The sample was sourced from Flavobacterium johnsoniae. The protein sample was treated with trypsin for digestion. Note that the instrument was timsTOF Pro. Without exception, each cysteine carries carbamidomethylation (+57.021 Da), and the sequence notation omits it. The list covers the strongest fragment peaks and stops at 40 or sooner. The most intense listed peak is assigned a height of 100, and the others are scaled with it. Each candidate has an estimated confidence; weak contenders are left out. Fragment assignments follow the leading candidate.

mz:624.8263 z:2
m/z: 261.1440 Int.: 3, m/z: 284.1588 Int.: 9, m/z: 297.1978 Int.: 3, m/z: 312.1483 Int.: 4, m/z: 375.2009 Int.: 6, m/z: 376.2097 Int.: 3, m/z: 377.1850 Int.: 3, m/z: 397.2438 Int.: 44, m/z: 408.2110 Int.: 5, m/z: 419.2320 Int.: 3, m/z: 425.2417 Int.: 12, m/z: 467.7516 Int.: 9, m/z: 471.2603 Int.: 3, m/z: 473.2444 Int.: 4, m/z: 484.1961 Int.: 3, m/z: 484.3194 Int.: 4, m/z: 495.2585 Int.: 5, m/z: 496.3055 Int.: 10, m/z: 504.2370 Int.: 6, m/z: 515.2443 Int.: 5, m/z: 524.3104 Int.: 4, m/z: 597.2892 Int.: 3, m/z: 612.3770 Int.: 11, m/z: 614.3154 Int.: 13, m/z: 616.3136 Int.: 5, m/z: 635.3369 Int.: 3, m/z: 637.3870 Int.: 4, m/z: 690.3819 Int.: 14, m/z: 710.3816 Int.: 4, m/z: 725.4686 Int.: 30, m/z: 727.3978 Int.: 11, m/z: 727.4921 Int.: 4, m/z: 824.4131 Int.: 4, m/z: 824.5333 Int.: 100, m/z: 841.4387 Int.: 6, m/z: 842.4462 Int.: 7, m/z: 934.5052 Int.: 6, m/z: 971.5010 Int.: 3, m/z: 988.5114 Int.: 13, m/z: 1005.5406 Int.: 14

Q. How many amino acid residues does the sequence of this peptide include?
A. 11 residues.

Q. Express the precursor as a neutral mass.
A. That works out to 1247.638 Da: (m/z − 1.00728) × 2.

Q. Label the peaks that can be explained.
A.
  261.1440 y2 +LE
  408.2110 y3 +F
  635.3369 y5 +IN
  515.2443 b5
  614.3154 b6 +V
  727.3978 b7 +I
  841.4387 b8 +N
  988.5114 b9 +F
  504.2370 y4-18
  597.2892 b6-17
  824.4131 b8-17
  616.3136 precursor-17^2
  375.2009 int(INF)

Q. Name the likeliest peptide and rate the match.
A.
  ITNDAVINFLE: 99%

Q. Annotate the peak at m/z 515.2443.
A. The ion b5 accounts for m/z 515.2443: the first 5 residues (ITNDA), charge 1+.

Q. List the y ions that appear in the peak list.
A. y2, y3 and y5.

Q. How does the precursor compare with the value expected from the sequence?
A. The m/z calculates to 624.8272, so the error is -1.4 ppm.